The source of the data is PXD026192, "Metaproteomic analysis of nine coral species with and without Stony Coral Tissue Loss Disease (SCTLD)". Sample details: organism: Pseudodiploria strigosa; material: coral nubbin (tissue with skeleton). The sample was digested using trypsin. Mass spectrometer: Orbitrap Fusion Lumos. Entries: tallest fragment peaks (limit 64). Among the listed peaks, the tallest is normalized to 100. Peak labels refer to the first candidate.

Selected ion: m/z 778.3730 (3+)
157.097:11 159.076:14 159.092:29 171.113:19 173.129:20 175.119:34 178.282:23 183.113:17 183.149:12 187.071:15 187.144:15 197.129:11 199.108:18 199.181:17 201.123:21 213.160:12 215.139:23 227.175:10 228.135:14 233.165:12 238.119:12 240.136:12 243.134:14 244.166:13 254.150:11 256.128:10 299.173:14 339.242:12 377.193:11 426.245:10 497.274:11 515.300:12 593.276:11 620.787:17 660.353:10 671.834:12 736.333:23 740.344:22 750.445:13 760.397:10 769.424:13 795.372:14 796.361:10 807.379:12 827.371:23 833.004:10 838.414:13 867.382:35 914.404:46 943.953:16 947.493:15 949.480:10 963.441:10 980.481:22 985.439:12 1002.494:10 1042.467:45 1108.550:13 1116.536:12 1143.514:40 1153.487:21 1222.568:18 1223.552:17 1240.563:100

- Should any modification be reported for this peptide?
  Yes, the peptide is modified: oxidation on M3.

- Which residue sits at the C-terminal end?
  R, arginine.

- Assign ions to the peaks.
  - 175.12: y1
- 377.19: y3
- 593.28: y5
- 740.34: y6
- 827.37: y7
- 914.40: y8
- 985.44: y9
- 1042.47: y10
- 1143.51: y11
- 1240.56: y12
- 620.79: y12²⁺
- 736.33: b6
- 867.38: b7
- 1222.57: y12-H2O
- 1223.55: y12-NH3
- 963.44: b8-NH3
- 159.08: internal TG
- 171.11: internal PT-CO
- 199.11: internal PT
- 199.18: internal LL-CO
- 227.18: internal LL
- 238.12: internal PTG-H2O
- 256.13: internal PTG

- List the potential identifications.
  LAM(ox)QEFMLLPTGASSFSEAMR, probable; else LAMQEFM(ox)LLPTGASSFSEAMR, unlikely

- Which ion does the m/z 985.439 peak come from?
  m/z 985.439, ion y9, the last 9 residues (ASSFSEAMR), charge 1+.

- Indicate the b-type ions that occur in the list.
  b6 and b7.